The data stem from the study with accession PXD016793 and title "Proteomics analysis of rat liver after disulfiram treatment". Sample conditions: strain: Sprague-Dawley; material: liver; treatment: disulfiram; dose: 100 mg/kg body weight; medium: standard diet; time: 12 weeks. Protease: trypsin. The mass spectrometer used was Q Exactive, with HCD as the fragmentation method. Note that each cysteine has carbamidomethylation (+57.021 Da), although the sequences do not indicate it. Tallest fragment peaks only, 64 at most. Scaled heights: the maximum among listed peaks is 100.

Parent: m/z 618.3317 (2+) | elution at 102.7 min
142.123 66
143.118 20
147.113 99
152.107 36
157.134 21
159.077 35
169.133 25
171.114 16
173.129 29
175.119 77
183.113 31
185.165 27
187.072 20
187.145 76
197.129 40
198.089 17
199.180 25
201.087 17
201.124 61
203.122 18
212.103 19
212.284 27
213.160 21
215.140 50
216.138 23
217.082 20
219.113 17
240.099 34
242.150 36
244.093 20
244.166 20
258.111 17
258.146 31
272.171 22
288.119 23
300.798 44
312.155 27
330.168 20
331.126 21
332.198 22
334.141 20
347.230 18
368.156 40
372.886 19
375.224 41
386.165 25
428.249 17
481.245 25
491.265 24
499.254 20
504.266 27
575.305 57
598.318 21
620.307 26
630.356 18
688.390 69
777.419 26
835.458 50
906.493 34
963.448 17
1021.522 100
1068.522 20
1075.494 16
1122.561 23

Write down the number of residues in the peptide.
It contains 11 residues.

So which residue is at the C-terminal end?
Lysine [K].

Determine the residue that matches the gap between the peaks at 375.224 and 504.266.
Peak-to-peak difference 129.042; matches glutamate (E), residue mass 129.043.

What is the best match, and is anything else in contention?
{"LTDAFLAEVEK": 0.99}

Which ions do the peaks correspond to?
y1 147.11
y3 375.22
y4 504.27
y5 575.31
y6 688.39
y7 835.46
y8 906.49
y9 1021.52
y10 1122.56
b2 215.14
b3 330.17
y2-H2O 258.15
b2-H2O 197.13
b3-H2O 312.16
a2 187.15
TDA internal 288.12
AFL internal 332.20
DAF internal 334.14

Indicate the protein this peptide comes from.
Cytochrome P450 2D1 (Cyp2d1, P10633), residues 274 to 284 (not unique: other genes encoding it, 3).

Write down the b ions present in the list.
b2 and b3.

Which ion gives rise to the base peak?
The ion at m/z 1021.522 is y9, corresponding to the last 9 residues (DAFLAEVEK), charge 1+.